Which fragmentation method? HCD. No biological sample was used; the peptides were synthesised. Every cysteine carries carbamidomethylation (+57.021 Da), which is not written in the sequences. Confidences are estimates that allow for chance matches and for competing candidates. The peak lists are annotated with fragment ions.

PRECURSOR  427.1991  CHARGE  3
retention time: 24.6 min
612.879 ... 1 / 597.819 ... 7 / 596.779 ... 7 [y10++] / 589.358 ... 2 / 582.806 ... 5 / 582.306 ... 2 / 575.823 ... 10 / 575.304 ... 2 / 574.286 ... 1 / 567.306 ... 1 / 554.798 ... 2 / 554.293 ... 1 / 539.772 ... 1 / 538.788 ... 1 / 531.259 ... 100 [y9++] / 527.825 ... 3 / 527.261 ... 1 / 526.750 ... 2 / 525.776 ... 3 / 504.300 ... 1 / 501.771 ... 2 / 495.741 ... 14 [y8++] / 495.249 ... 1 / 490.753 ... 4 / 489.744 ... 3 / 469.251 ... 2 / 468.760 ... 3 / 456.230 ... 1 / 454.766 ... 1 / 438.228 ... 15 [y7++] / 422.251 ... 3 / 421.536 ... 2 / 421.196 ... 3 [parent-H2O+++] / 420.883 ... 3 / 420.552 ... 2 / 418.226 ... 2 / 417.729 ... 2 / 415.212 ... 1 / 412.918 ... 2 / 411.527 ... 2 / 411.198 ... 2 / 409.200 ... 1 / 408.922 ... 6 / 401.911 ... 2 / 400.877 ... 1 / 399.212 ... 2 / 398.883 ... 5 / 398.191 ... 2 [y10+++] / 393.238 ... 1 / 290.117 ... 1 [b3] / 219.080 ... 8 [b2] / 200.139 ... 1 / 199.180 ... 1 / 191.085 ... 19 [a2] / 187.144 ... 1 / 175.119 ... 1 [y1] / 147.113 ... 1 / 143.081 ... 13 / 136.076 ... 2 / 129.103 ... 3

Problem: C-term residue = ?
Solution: R, arginine.

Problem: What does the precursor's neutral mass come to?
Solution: 1278.575 Da, found by subtracting 1.00728 from the m/z and multiplying the difference by 3.

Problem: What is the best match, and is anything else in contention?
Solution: SMADGWETARR - 99%